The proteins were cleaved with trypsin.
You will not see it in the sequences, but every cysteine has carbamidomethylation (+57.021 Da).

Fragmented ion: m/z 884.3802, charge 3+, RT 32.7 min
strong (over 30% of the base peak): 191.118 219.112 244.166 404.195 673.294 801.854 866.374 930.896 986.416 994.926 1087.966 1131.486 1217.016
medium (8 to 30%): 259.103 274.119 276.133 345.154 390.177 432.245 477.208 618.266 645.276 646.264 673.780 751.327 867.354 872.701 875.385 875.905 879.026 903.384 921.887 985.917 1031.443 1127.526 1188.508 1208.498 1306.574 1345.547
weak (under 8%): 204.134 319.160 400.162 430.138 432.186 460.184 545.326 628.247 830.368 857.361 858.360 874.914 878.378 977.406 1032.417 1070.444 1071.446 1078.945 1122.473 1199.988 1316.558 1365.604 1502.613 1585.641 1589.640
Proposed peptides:
#1 AFGNSWQEETRPGCGATEPGDCPK	99%
PTMs: only the fixed ones; Molecular formula: C110H163N33O40S2; Calculated monoisotopic mass: 2650.1176 Da; Precursor mass error: +0.4 ppm; Explained intensity: 80%; Precursor neutral mass: 2650.119 Da; Peptide ends: one end was not made by the enzyme
Peak assignments:
a2 191.118
b2 219.112
y2 244.166
int(GNS) 259.103
int(SW) 274.119
b3 276.133
b4 390.177
y3 404.195
int(PGDC) 430.138
b5-NH3 460.184
b5 477.208
b6-H2O 645.276
b6-NH3 646.264
y6 673.294
y14^2 751.327
y15^2 801.854
y16-H2O^2 857.361
y16^2 866.374
prec-H2O^3 878.378
y8 903.384
y17-H2O^2 921.887
y17^2 930.896
y18-H2O^2 985.917
y18-NH3^2 986.416
y18^2 994.926
y10 1031.443
y19^2 1087.966
y20-H2O^2 1122.473
y20^2 1131.486
y21^2 1188.508
y22-NH3^2 1208.498
y22^2 1217.016
b11 1306.574
y13 1345.547